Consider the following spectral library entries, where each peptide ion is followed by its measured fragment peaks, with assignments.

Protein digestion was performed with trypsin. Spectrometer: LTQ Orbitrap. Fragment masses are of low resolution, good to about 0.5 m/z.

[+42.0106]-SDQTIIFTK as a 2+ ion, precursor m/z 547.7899
'213.17' '2.3'
'227.07' '1.5'
'244.21' '1.8'
'248.28' '7.2' <y2>
'269.15' '2.4'
'311.98' '1.4'
'377.21' '1.6'
'395.28' '41.8' <y3>
'396.34' '3.9' <y3 isotope>
'405.20' '2.2'
'413.38' '3.1'
'425.87' '1.4'
'466.53' '1.3'
'469.22' '1.6'
'474.45' '15.0' <y8-H2O^2 or b4>
'477.01' '2.0'
'483.30' '7.7' <y8^2>
'483.92' '1.4'
'508.38' '29.7' <y4>
'509.46' '3.5' <y4 isotope>
'518.26' '3.7'
'528.26' '1.4'
'529.24' '3.0'
'530.10' '27.3'
'530.95' '3.5'
'534.53' '1.6'
'535.63' '2.6'
'537.64' '4.0'
'538.76' '100.0' <precursor-H2O^2>
'539.44' '29.7'
'541.17' '4.1'
'569.11' '19.9' <b5-H2O>
'570.23' '3.1'
'576.39' '4.3'
'587.18' '23.6' <b5>
'588.21' '2.1' <b5 isotope>
'621.29' '9.1' <y5>
'622.15' '2.1' <y5 isotope>
'665.44' '13.7'
'666.19' '13.1'
'682.22' '3.1' <b6-H2O>
'683.27' '2.0'
'689.34' '3.8'
'700.10' '58.7' <b6>
'701.15' '7.8' <b6 isotope>
'706.92' '1.7'
'711.96' '1.4'
'713.10' '1.6'
'715.19' '42.1'
'716.06' '8.2'
'720.16' '4.1'
'721.13' '2.1'
'722.45' '3.8' <y6>
'765.10' '1.4'
'788.54' '1.9'
'824.20' '1.6'
'847.29' '15.6' <b7>
'848.23' '4.3' <b7 isotope>
'866.45' '3.1'
'867.51' '3.0'
'868.50' '2.3'
'931.24' '1.3'
'948.17' '18.8' <b8>
'949.19' '4.1' <b8 isotope>
Reliability: very high

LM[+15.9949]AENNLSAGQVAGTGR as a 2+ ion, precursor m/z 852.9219
'390.07' '36.8' <y4>
'461.14' '66.3' <y5 or b4>
'462.16' '20.2'
'543.28' '14.4'
'560.25' '45.4' <y6>
'626.10' '12.3'
'672.05' '17.4'
'689.38' '14.7'
'690.23' '19.1'
'691.11' '11.8'
'722.54' '11.3'
'723.46' '12.0'
'728.76' '25.8'
'738.92' '14.7'
'745.34' '68.6' <y8>
'746.41' '19.1' <y8 isotope>
'764.37' '28.0'
'785.14' '40.8'
'786.14' '19.5'
'799.59' '17.4'
'802.16' '29.7' <b7>
'803.23' '17.1' <b7 isotope>
'812.10' '12.5'
'816.35' '47.2' <y9>
'817.45' '16.0' <y9 isotope>
'821.05' '71.7'
'822.02' '18.6'
'835.18' '53.2'
'836.04' '32.2'
'837.05' '15.1'
'840.78' '21.4'
'841.39' '17.4'
'842.91' '16.2'
'843.69' '46.0' <precursor-H2O^2>
'844.32' '40.4'
'845.09' '21.0'
'882.34' '26.3'
'883.37' '29.6'
'903.39' '100.0' <y10>
'904.40' '38.1' <y10 isotope>
'931.26' '15.0'
'943.19' '25.6'
'960.16' '11.9'
'1016.32' '22.6' <y11>
'1017.45' '11.4'
'1025.35' '13.4'
'1044.88' '15.8'
'1045.66' '40.7'
'1046.40' '17.2'
'1112.46' '11.4' <y12-H2O>
'1130.47' '15.9' <y12>
'1145.40' '12.7' <b11>
'1146.43' '11.4' <b11 isotope>
'1154.72' '15.9'
'1160.25' '17.1'
'1227.39' '18.7'
'1228.24' '16.1'
'1244.18' '38.2'
'1245.27' '28.6'
'1298.32' '16.2'
'1315.12' '27.6'
'1316.19' '20.2'
'1444.43' '17.3'
'1445.46' '18.3'
Reliability: very high

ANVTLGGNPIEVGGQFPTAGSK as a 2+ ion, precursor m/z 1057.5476
'530.20' '6.8'
'560.26' '38.7' <y6>
'561.32' '11.7' <y6 isotope>
'693.17' '11.1'
'707.34' '26.1' <y7>
'708.45' '18.4'
'709.43' '10.0'
'710.31' '18.7' <b8-NH3>
'711.28' '8.1' <b8-NH3 isotope>
'727.18' '19.7' <b8>
'759.70' '8.4'
'865.10' '13.1'
'892.37' '13.8' <y9>
'893.30' '6.7' <y9 isotope>
'915.44' '14.6' <y19^2>
'916.10' '13.4'
'920.33' '8.6' <b10-NH3>
'921.24' '8.8'
'937.25' '12.6' <b10>
'938.25' '9.6' <b10 isotope>
'949.30' '100.0' <y10>
'950.31' '48.3' <y10 isotope>
'951.17' '11.1'
'965.08' '8.7' <y20^2>
'1001.54' '7.9'
'1026.25' '9.0'
'1039.78' '13.2'
'1040.62' '24.8'
'1048.32' '42.4'
'1049.20' '34.2'
'1050.25' '9.0'
'1147.24' '13.5' <b12-H2O>
'1148.34' '18.0' <b12-NH3>
'1149.37' '12.5' <b12-NH3 isotope>
'1165.26' '52.6' <b12>
'1166.31' '34.1' <b12 isotope>
'1167.35' '10.2'
'1177.38' '23.1' <y12>
'1178.32' '13.1' <y12 isotope>
'1179.40' '8.6'
'1210.01' '7.6'
'1233.60' '14.2'
'1234.36' '13.4'
'1271.59' '11.2'
'1272.23' '22.6'
'1290.49' '7.1' <y13>
'1387.32' '47.2' <y14>
'1388.46' '44.0' <y14 isotope>
'1389.53' '23.4'
'1390.51' '6.7'
'1407.35' '24.8' <b15>
'1408.25' '11.3' <b15 isotope>
'1502.43' '6.9'
'1536.37' '6.6' <b16-H2O>
'1537.49' '12.3' <b16-NH3>
'1554.41' '34.0' <b16>
'1555.47' '29.6' <b16 isotope>
'1558.49' '8.6' <y16>
'1615.53' '25.6' <y17>
'1616.39' '18.4' <y17 isotope>
'1617.45' '13.3'
'1823.43' '14.7'
'1824.41' '9.9'
'1825.53' '7.0'
Reliability: very high